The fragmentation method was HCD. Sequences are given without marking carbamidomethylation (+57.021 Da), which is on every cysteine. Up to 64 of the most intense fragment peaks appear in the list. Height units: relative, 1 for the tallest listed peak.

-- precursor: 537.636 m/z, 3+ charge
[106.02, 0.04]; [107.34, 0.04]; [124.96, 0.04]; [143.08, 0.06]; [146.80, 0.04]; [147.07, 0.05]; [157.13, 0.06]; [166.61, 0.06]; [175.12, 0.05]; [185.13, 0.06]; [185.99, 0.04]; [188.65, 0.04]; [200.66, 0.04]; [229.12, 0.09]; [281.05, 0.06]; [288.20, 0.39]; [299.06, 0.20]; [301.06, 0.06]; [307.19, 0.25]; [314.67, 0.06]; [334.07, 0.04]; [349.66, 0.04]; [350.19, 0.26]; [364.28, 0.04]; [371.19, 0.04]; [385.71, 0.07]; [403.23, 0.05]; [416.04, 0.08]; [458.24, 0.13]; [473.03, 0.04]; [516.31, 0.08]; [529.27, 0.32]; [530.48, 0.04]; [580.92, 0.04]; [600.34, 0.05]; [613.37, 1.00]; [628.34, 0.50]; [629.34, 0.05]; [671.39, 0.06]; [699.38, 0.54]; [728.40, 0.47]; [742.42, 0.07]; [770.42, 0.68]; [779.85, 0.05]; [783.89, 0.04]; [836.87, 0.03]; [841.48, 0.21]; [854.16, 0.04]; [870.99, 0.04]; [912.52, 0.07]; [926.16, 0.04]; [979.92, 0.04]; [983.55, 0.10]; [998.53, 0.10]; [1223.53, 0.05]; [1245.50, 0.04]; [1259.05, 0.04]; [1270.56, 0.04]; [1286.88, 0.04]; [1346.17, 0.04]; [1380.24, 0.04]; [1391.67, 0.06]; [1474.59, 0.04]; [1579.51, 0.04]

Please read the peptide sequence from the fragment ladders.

Taking the precursor at m/z 537.636 with its charge of 3+, we get a neutral mass of 1609.886 Da.

y ions in order from the C-terminus, measured from water plus a proton (19.018):
y1 175.12: +156.10 = R
y2 288.20: +113.08 = L/I
y3 403.23: +115.03 = D
y4 516.31: +113.08 = L/I
y5 613.37: +97.06 = P
y6 728.40: +115.03 = D
y7 841.48: +113.08 = L/I
y8 912.52: +71.04 = A
y9 983.55: +71.03 = A
From the last y ion to the intact peptide (MH+): 627.34 = residues left unassigned

b series, N-terminal residue first, counted from a proton (1.007):
b(n) 458.24: +457.23 = residues left unassigned
b(n) 529.27: +71.03 = A
b(n) 628.34: +99.07 = V
b(n) 699.38: +71.04 = A
b(n) 770.42: +71.04 = A
b(n) 998.53: +228.11 = possibly D + L/I, or E + V, or M + P

So far the sequence reads [457.23]AVAALDPLDLR, with masses in place of the unread parts. Any L could be I.

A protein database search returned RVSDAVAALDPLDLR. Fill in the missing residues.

457.23: RVSD, 457.228 by calculation
The whole peptide comes to 1609.879 Da, against 1609.886 measured.

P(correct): 99%
Ions assigned: 143.08 = int. AA | 157.13 = int. AL-CO | 175.12 = y1 | 185.13 = int. AL | 229.12 = int. LD | 288.20 = y2 | 307.19 = y5++ | 314.67 = b6++ | 350.19 = b7++ | 371.19 = int. AALD | 385.71 = b8++ | 403.23 = y3 | 458.24 = b4 | 516.31 = y4 | 529.27 = b5 | 613.37 = y5 | 628.34 = b6 | 671.39 = a7 | 699.38 = b7 | 728.40 = y6 | 742.42 = a8 | 770.42 = b8 | 841.48 = y7 | 912.52 = y8 | 983.55 = y9 | 998.53 = b10